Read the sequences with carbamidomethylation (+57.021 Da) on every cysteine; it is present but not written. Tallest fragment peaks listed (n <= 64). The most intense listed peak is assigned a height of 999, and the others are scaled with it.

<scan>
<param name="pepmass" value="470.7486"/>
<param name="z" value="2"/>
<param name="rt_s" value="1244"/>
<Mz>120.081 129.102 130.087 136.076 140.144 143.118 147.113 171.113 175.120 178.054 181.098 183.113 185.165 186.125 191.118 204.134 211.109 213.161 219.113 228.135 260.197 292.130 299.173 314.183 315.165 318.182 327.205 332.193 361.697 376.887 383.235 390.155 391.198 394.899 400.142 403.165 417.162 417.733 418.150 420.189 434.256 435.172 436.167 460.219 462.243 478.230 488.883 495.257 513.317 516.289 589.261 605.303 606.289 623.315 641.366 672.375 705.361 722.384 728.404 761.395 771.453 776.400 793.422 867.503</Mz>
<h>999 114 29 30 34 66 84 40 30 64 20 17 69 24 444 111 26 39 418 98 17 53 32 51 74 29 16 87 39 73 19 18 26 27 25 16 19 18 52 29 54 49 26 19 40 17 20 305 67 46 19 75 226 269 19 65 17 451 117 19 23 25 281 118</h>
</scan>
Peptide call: FAVQYQGK, 0.99
PTMs: none; Precursor error: +1.3 ppm; Order not fixed by the main ion series: none
Peaks accounted for: 147.113 = y1 | 204.134 = y2 | 332.193 = y3 | 495.257 = y4 | 623.315 = y5 | 722.384 = y6 | 361.697 = y6^2+ | 793.422 = y7 | 219.113 = b2 | 318.182 = b3 | 129.102 = y1-H2O | 130.087 = y1-NH3 | 186.125 = y2-H2O | 314.183 = y3-H2O | 315.165 = y3-NH3 | 478.230 = y4-NH3 | 606.289 = y5-NH3 | 705.361 = y6-NH3 | 776.400 = y7-NH3 | 191.118 = a2 | 143.118 = int. AV-CO | 171.113 = int. AV | 228.135 = int. VQ | 292.130 = int. QY | 299.173 = int. AVQ | 391.198 = int. VQY | 420.189 = int. QYQ | 120.081 = immonium F | 136.076 = immonium Y

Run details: Cleavage enzyme: trypsin. Instrument = LTQ Orbitrap Elite; fragmentation = HCD.